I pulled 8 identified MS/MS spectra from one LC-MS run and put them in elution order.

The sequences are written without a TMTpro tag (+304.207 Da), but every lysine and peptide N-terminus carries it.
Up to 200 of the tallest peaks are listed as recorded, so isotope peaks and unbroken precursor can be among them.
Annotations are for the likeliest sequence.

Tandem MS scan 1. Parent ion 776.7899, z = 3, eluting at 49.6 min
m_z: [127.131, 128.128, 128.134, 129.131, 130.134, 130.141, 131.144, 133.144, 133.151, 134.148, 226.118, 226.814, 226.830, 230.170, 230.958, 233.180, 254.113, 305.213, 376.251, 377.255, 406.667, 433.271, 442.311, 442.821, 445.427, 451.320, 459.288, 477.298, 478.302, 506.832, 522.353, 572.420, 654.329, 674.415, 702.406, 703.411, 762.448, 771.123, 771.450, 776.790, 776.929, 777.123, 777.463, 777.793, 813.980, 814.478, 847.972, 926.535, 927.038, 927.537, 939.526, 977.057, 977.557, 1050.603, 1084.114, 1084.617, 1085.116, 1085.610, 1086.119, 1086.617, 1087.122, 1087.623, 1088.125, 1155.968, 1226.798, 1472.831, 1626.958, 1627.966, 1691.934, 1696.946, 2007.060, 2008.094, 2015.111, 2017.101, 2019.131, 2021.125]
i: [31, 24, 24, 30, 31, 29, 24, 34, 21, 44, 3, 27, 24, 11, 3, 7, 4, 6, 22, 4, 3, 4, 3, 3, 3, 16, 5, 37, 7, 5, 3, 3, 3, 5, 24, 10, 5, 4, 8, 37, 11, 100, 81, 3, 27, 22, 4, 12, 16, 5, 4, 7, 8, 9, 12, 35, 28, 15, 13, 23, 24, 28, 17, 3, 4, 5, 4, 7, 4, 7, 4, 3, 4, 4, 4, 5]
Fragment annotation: 451.320: y1 +K, 442.311: y2(2+) +K, 506.832: y3(2+) +E, 1226.798: y5 +TL, 1626.958: y9, 813.980: y9(2+), 926.535: y11(2+) +PQ, 977.057: y12(2+) +T, 376.251: b1 +A, 477.298: b2 +T, 702.406: b4 +PQ, 939.526: b12(2+), 459.288: b2-18, 674.415: a4, 771.123: precursor-17(3+), 776.790: precursor(3+), 305.213: tag ion, 127.131: reporter ion, 128.128: reporter ion, 128.134: reporter ion, 129.131: reporter ion, 130.134: reporter ion, 130.141: reporter ion, 131.144: reporter ion, 133.144: reporter ion, 133.151: reporter ion, 134.148: reporter ion, 377.255: b1 13C, 478.302: b2 13C, 703.411: b4 13C, 777.123: precursor(3+) 13C, 777.463: precursor(3+) 13C2, 777.793: precursor(3+) 13C3, 814.478: y9(2+) 13C, 927.038: y11(2+) 13C, 927.537: y11(2+) 13C2, 977.557: y12(2+) 13C, 1627.966: y9 13C
Rank 1: ATPQPSSETLEKK, 99%
Formula: C84[13C]21H177N19[15N]6O32; Error: -1.7 ppm; Explained intensity: 67%; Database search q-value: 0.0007; Precursor neutral mass: 2327.348 Da

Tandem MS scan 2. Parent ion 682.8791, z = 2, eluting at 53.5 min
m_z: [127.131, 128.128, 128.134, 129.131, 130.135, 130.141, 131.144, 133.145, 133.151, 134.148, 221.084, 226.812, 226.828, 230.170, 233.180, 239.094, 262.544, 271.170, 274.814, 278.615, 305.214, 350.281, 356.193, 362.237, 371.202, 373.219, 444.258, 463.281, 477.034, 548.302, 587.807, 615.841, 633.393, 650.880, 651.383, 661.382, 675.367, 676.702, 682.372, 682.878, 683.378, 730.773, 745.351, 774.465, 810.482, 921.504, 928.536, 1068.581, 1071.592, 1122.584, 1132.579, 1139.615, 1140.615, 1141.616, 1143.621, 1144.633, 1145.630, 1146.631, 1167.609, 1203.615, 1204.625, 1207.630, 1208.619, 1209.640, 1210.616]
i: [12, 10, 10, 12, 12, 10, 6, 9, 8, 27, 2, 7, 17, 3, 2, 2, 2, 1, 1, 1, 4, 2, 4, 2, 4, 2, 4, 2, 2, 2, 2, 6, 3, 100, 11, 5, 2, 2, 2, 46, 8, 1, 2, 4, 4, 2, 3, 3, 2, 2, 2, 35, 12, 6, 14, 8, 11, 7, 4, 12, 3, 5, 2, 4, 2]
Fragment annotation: 373.219: y3 +PTR, 444.258: y4 +A, 362.237: b1 +G, 548.302: b3 +EG, 661.382: b4 +L, 774.465: b5 +L, 921.504: b6 +M[Oxidation], 356.193: y3-17, 810.482: y8-64, 1071.592: b8-18, 463.281: a2, 633.393: a4, 650.880: precursor-64(2+), 682.878: precursor(2+), 305.214: tag ion, 127.131: reporter ion, 128.128: reporter ion, 128.134: reporter ion, 129.131: reporter ion, 130.135: reporter ion, 130.141: reporter ion, 131.144: reporter ion, 133.145: reporter ion, 133.151: reporter ion, 134.148: reporter ion, 651.383: precursor-64(2+) 13C, 683.378: precursor(2+) 13C
Rank 1: GEGLLM[Oxidation]APTR, 90%
Formula: C52[13C]7H102N14[15N]2O18S; Error: -1.3 ppm; Explained intensity: 62%; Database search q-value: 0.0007; Precursor neutral mass: 1363.744 Da

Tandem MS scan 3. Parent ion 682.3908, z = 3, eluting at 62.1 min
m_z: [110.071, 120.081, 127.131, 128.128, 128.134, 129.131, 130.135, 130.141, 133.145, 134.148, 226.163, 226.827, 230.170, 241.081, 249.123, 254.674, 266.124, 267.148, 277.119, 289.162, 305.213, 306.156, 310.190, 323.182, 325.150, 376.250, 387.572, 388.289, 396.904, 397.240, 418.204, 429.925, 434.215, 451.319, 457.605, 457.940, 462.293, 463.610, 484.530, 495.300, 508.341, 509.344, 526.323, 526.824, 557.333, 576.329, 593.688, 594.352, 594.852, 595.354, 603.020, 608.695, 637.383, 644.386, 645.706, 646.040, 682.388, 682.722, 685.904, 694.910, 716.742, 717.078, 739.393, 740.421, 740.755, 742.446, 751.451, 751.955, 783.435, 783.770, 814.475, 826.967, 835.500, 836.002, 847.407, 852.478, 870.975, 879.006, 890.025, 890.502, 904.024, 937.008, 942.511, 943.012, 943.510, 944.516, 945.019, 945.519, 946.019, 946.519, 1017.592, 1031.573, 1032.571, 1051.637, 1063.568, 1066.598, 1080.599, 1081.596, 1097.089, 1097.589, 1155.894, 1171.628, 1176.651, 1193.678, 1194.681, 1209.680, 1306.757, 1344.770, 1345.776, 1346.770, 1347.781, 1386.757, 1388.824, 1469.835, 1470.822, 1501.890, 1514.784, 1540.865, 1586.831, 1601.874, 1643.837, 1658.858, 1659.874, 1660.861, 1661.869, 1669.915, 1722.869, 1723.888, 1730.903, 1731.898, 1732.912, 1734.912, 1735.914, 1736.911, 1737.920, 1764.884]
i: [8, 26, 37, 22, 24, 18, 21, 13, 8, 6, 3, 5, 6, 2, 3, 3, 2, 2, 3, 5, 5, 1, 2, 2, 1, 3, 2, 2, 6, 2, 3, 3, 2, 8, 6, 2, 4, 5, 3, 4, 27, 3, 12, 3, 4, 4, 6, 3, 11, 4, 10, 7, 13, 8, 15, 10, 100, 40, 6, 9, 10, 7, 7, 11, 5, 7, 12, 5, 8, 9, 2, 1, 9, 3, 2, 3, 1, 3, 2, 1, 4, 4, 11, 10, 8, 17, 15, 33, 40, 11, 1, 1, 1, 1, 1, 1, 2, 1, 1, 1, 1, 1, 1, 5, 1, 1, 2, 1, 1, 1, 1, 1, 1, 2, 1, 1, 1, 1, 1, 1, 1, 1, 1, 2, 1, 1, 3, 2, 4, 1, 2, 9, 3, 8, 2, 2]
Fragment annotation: 289.162: y3 +GGR, 418.204: y4 +E, 1080.599: y7 +TKE, 1193.678: y8 +L, 1306.757: y9 +I, 1469.835: y10 +Y, 1540.865: y11 +A, 1669.915: y12 +E, 376.250: b1 +A, 576.329: b3 +EA, 739.393: b4 +Y, 852.478: b5 +I, 1066.598: b7 +LT, 814.475: b9(2+) +KE, 879.006: b10(2+) +E, 1063.568: y7-17, 1176.651: y8-17, 682.388: precursor(3+), 305.213: tag ion, 127.131: reporter ion, 128.128: reporter ion, 128.134: reporter ion, 129.131: reporter ion, 130.135: reporter ion, 130.141: reporter ion, 133.145: reporter ion, 134.148: reporter ion, 682.722: precursor(3+) 13C, 1081.596: y7 13C, 1194.681: y8 13C
Rank 1: AEAYILTKEEGGR, 90%
Formula: C78[13C]14H151N19[15N]4O28; Error: +2.7 ppm; Explained intensity: 37%; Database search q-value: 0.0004; Precursor neutral mass: 2044.151 Da

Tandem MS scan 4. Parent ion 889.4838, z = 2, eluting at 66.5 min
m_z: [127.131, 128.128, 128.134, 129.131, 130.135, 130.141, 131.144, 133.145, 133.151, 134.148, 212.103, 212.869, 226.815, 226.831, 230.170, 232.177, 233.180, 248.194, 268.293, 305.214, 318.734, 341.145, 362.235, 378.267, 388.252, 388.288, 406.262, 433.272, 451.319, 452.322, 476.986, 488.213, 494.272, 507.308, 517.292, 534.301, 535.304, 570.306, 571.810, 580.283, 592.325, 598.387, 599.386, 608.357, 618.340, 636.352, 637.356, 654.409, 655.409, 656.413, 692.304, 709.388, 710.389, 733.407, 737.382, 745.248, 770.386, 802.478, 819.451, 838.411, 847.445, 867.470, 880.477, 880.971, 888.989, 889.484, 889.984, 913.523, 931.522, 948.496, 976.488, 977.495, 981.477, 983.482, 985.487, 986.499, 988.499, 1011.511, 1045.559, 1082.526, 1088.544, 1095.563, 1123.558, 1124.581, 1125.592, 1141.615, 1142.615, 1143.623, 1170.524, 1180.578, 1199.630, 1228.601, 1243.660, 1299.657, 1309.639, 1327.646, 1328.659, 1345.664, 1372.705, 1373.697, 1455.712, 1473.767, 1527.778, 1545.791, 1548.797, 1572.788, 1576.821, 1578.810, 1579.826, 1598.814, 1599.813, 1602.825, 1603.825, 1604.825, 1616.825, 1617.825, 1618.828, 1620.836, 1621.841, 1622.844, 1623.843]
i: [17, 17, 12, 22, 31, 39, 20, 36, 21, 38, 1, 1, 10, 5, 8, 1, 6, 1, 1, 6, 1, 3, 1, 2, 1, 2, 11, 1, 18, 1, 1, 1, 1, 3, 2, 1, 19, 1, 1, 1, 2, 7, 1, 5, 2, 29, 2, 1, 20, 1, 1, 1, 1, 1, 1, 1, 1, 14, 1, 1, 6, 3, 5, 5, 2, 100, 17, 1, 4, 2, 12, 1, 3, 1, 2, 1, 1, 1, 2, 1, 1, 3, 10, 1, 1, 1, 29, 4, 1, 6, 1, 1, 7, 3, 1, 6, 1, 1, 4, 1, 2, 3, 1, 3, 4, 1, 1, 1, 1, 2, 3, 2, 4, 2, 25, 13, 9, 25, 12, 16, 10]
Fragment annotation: 451.319: y1 +K, 598.387: y2 +F, 655.409: y3 +G, 802.478: y4 +F, 931.522: y5 +E, 1045.559: y6 +N, 1142.615: y7 +P, 571.810: y7(2+), 1243.660: y8 +T, 1372.705: y9 +E, 406.262: b1 +T, 535.304: b2 +E, 636.352: b3 +T, 733.407: b4 +P, 847.445: b5 +N, 976.488: b6 +E, 1123.558: b7 +F, 1180.578: b8 +G, 1327.646: b9 +F, 1125.592: y7-17, 517.292: b2-18, 618.340: b3-18, 1309.639: b9-18, 378.267: a1, 507.308: a2, 608.357: a3, 819.451: a5, 948.496: a6, 1095.563: a7, 1299.657: a9, 880.477: precursor-18(2+), 889.484: precursor(2+), 212.103: internal PN, 341.145: internal PNE, 488.213: internal PNEF, 692.304: internal PNEFGF, 305.214: tag ion, 127.131: reporter ion, 128.128: reporter ion, 128.134: reporter ion, 129.131: reporter ion, 130.135: reporter ion, 130.141: reporter ion, 131.144: reporter ion, 133.145: reporter ion, 133.151: reporter ion, 134.148: reporter ion, 452.322: y1 13C, 599.386: y2 13C, 637.356: b3 13C, 656.413: y3 13C, 880.971: precursor-18(2+) 13C, 889.984: precursor(2+) 13C, 977.495: b6 13C, 1143.623: y7 13C, 1328.659: b9 13C, 1373.697: y9 13C
Rank 1: TETPNEFGFK, 99%
Formula: C69[13C]14H126N14[15N]4O24; Error: -0.7 ppm; Explained intensity: 74%; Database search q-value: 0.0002; Precursor neutral mass: 1776.953 Da

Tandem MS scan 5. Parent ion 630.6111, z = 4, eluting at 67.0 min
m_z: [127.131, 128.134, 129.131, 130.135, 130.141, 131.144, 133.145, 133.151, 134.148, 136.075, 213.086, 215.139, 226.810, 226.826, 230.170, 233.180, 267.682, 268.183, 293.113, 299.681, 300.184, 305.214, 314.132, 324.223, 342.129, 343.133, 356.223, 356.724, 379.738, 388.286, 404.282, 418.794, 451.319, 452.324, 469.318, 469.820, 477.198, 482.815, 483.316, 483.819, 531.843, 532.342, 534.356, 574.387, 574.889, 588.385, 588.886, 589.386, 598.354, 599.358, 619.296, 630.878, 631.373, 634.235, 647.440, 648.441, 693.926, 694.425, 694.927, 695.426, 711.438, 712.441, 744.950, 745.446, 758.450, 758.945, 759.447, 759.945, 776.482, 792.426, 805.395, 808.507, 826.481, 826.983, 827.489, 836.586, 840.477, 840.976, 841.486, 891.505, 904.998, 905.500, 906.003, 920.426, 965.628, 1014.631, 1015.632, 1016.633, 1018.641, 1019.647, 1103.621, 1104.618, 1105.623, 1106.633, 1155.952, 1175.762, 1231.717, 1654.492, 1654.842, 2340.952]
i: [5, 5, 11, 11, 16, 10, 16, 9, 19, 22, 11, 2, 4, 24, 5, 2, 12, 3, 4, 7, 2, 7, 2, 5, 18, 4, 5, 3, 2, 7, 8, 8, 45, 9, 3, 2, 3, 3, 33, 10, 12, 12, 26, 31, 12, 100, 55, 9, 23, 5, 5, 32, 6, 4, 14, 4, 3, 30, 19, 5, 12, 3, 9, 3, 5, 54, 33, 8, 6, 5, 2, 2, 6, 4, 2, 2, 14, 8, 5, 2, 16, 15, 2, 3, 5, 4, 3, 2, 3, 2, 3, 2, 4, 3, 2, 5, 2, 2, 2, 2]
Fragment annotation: 451.319: y1 +K, 598.354: y2 +M[Oxidation], 299.681: y2(2+), 711.438: y3 +L, 356.223: y3(2+), 840.477: y4 +E, 404.282: b1 +V, 836.586: b2 +K, 418.794: b2(2+), 965.628: b3 +E, 483.316: b3(2+), 531.843: b4(2+) +P, 1175.762: b5 +L, 588.385: b5(2+), 694.425: b7(2+) +PD, 758.945: b8(2+) +E, 904.998: b10(2+) +YE, 534.356: y2-64, 267.682: y2-64(2+), 647.440: y3-64, 324.223: y3-64(2+), 776.482: y4-64, 213.086: internal PD, 293.113: internal EY, 342.129: internal PDE, 634.235: internal PDEYE, 136.075: imm Y, 305.214: tag ion, 127.131: reporter ion, 128.134: reporter ion, 129.131: reporter ion, 130.135: reporter ion, 130.141: reporter ion, 131.144: reporter ion, 133.145: reporter ion, 133.151: reporter ion, 134.148: reporter ion, 268.183: y2-64(2+) 13C, 300.184: y2(2+) 13C, 343.133: internal PDE 13C, 356.724: y3(2+) 13C, 452.324: y1 13C, 483.819: b3(2+) 13C, 532.342: b4(2+) 13C, 588.886: b5(2+) 13C, 589.386: b5(2+) 13C2, 599.358: y2 13C, 648.441: y3-64 13C, 694.927: b7(2+) 13C, 695.426: b7(2+) 13C2, 712.441: y3 13C, 759.447: b8(2+) 13C, 759.945: b8(2+) 13C2, 841.486: y4 13C, 905.500: b10(2+) 13C, 906.003: b10(2+) 13C2
Rank 1: VKEPLPDEYELM[Oxidation]K, 99%
Formula: C96[13C]21H190N18[15N]6O33S; Error: -0.9 ppm; Explained intensity: 77%; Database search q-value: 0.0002; Precursor neutral mass: 2518.415 Da

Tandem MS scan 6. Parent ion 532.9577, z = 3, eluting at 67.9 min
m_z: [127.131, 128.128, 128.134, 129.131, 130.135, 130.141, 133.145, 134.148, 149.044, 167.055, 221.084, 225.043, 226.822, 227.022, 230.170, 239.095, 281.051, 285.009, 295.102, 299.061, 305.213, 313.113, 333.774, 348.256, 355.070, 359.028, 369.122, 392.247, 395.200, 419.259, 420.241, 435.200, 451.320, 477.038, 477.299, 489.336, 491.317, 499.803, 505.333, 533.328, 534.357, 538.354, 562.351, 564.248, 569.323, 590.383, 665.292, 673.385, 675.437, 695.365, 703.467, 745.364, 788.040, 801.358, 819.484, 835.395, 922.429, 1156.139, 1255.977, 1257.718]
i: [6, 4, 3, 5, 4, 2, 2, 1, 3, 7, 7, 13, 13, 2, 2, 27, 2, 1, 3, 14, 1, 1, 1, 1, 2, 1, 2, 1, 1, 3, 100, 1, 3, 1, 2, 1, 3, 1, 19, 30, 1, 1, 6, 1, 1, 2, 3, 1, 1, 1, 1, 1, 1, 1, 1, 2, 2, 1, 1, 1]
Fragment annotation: 435.200: y3 +MER, 564.248: y4 +E, 665.292: y5 +T, 835.395: y7 +GL, 922.429: y8 +S, 392.247: b1 +S, 491.317: b2 +V, 562.351: b3 +A, 675.437: b4 +I, 819.484: b6 +SG, 305.213: tag ion, 127.131: reporter ion, 128.128: reporter ion, 128.134: reporter ion, 129.131: reporter ion, 130.135: reporter ion, 130.141: reporter ion, 133.145: reporter ion, 134.148: reporter ion
Rank 1: SVAISGLTEMER, 90%
Formula: C61[13C]7H118N16[15N]2O23S; Error: -0.0 ppm; Explained intensity: 15%; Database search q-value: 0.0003; Precursor neutral mass: 1595.851 Da

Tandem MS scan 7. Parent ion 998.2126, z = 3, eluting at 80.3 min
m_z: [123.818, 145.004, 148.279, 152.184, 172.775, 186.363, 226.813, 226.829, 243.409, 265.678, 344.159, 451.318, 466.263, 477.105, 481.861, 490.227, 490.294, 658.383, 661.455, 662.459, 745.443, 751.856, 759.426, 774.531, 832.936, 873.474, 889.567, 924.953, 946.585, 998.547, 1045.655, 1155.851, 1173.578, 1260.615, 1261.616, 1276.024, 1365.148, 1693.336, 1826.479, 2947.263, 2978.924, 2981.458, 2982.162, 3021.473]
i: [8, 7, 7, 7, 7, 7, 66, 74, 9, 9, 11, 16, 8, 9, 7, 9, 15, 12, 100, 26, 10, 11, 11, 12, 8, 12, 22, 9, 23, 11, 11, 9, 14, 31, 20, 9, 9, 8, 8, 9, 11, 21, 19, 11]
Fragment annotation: 451.318: y1 +K, 661.455: y3 +PL, 774.531: y4 +I, 889.567: y5 +D, 946.585: y6 +G, 1045.655: y7 +V, 490.294: b2 +NA, 658.383: b4 +PA, 759.426: b5 +T, 873.474: b6 +N, 1173.578: b10, 1260.615: b11 +S, 490.227: internal PYTQ, 662.459: y3 13C, 1261.616: b11 13C
Rank 1: NAPATNGGADSPYTQVVVGDIPLK, 99%
Formula: C120[13C]14H216N30[15N]4O42; Error: -0.1 ppm; Explained intensity: 46%; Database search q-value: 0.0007; Precursor neutral mass: 2991.616 Da

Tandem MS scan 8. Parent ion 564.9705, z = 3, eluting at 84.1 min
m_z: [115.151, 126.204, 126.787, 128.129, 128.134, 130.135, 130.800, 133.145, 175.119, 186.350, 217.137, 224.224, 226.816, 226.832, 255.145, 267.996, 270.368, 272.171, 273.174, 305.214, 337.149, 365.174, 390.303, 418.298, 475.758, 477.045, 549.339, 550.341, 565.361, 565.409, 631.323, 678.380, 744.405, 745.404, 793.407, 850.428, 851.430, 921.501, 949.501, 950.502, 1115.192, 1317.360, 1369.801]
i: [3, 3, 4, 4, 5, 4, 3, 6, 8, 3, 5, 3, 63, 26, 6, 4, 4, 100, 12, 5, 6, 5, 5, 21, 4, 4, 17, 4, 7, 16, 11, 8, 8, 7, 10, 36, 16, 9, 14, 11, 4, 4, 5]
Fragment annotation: 175.119: y1 +R, 272.171: y2 +P, 631.323: y5 +MID, 744.405: y6 +L, 418.298: b1 +L, 549.339: b2 +M, 678.380: b3 +E, 793.407: b4 +D, 850.428: b5 +G, 949.501: b6 +V, 255.145: y2-17, 390.303: a1, 921.501: a6, 305.214: tag ion, 128.129: reporter ion, 128.134: reporter ion, 130.135: reporter ion, 133.145: reporter ion, 273.174: y2 13C, 550.341: b2 13C, 745.404: y6 13C, 851.430: b5 13C, 950.502: b6 13C
Rank 1: LMEDGVLMIDPR, 99%
Formula: C67[13C]7H126N16[15N]2O22S2; Error: -0.8 ppm; Explained intensity: 65%; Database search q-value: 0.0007; Precursor neutral mass: 1691.890 Da

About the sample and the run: Species: Bdellovibrio bacteriovorus HD100. Protease: trypsin. Instrument = Orbitrap Fusion Lumos.